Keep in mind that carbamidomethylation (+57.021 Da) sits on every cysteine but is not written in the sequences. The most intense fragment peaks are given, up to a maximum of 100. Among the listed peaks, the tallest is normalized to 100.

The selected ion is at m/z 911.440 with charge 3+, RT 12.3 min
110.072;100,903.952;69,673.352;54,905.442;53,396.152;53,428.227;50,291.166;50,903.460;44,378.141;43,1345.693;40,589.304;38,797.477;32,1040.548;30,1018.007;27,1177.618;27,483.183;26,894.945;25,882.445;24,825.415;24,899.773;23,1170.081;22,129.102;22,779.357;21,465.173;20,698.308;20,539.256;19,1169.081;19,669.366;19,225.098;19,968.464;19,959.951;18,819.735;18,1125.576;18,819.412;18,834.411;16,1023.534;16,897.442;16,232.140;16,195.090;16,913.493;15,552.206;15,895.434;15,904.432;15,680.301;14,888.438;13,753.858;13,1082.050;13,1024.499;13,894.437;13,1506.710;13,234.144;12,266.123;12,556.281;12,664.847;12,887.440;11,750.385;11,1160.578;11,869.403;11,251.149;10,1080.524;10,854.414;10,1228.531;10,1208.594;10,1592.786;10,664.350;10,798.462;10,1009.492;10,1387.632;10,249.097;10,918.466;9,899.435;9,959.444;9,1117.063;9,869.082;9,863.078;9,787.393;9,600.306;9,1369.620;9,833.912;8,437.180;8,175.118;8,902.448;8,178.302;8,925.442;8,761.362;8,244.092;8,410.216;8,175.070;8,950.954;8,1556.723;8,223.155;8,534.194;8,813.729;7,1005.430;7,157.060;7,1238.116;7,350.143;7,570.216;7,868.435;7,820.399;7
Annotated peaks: imm H at 110.07; y16++ at 903.95; y12++ at 673.35; prec-H2O+++ at 905.44; b3+ at 396.15; y4+ at 428.23; y3+ at 291.17; b3-H2O+ at 378.14; y12+ at 1345.69; y10++ at 589.30; y7+ at 797.48; y9+ at 1040.55; y18++ at 1018.01; y10+ at 1177.62; b4+ at 483.18; y16-H2O++ at 894.95; y22+++ at 825.42; y1-H2O+ at 129.10; b7-H2O+ at 779.36; b4-H2O+ at 465.17; b6+ at 698.31; y5-NH3+ at 539.26; y21++ at 1169.08; y6+ at 669.37; int HS at 225.10; y17++ at 968.46; y17-NH3++ at 959.95; y20++ at 1125.58; y9-NH3+ at 1023.53; int HG at 195.09; b5-H2O+ at 552.21; y16-NH3++ at 895.43; b6-H2O+ at 680.30; y19++ at 1082.05; y2+ at 234.14; int HQ at 266.12; y5+ at 556.28; y12-NH3++ at 664.85; y10-NH3+ at 1160.58; y12-H2O++ at 664.35; y18-NH3++ at 1009.49; b12+ at 1387.63; y20-NH3++ at 1117.06; b12-H2O+ at 1369.62; int QD at 244.09; y4-H2O+ at 410.22; int SS at 175.07; int SS-H2O at 157.06; b5+ at 570.22
Matches: {"EEHSSKVQ[Deamidated]TSLCPAHQDKLQHGSK": "85%", "something else": "15%"}
Modified residues: deamidation on Q8; Calculated monoisotopic mass: 2731.2984 Da; Bonds covered: 16 of 23; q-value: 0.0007; Protein match: Semenogelin-1 (SEMG1, P04279); Organism: Homo sapiens; Order not shown by the fragments: T9-C12, P13-A14, Q16-D17, S23-K24

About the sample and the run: Organism: Homo sapiens. The sample: material: sperm; extract: acid-extracted protamines, gel bands of protamine 1 and 2. Digestion: trypsin. Recorded on Orbitrap Fusion Lumos.